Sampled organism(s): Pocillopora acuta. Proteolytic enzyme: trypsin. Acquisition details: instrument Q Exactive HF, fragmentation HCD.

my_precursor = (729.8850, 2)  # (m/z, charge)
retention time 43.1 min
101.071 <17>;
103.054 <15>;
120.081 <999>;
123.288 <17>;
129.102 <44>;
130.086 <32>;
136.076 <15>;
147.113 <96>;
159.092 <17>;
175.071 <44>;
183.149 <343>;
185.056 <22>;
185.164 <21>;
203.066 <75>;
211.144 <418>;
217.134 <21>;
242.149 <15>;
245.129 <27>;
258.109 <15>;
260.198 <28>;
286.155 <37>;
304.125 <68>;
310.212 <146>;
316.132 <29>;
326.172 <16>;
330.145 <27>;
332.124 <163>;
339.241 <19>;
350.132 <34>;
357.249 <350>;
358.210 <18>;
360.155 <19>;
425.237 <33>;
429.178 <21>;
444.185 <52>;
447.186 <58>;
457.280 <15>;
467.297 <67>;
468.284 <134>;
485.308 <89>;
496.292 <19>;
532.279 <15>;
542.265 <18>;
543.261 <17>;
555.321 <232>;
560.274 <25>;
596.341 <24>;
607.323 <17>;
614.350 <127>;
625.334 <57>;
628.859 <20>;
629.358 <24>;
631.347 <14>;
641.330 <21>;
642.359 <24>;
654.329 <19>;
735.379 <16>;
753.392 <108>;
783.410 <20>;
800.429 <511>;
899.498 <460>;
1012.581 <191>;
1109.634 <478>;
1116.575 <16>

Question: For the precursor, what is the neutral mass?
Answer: In daltons, 1457.755, from (m/z − 1.00728) × 2.

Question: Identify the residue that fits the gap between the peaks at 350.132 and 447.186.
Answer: They sit 97.054 apart, and that matches proline (P) (residue mass 97.053).

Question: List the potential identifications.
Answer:
* DSFPLVWEQPLK, very high

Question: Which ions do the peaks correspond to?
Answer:
ion	m/z
immonium F	120.081
y6	800.429
y9	1109.634
y7	899.498
int. PL	211.144
y3	357.249
int. PL-28	183.149
y9^2+	555.321
y8	1012.581
b3-18	332.124
int. PLV	310.212
y4-17	468.284
y5	614.350
int. PLVWEQ	753.392
y1	147.113
y4	485.308
b2	203.066
y4-18	467.297
b4	447.186
int. PLVWE	625.334
int. WEQ	444.185
a2	175.071
y1-18	129.102
int. VW	286.155
b3	350.132
y1-17	130.086
int. WE	316.132
y2	260.198
int. FP	245.129
b5	560.274
y10^2+ M+1	629.358
y5-18	596.341
b2-18	185.056
b6-18	641.330
int. FP-28	217.134
b4-18	429.178
y6-17	783.410
y10^2+	628.859
int. PLVW	496.292
y3-18	339.241
int. FPL	358.210
b5-18	542.265
immonium W	159.092
immonium Q	101.071
int. EQ	258.109
a5	532.279
int. FPLV	457.280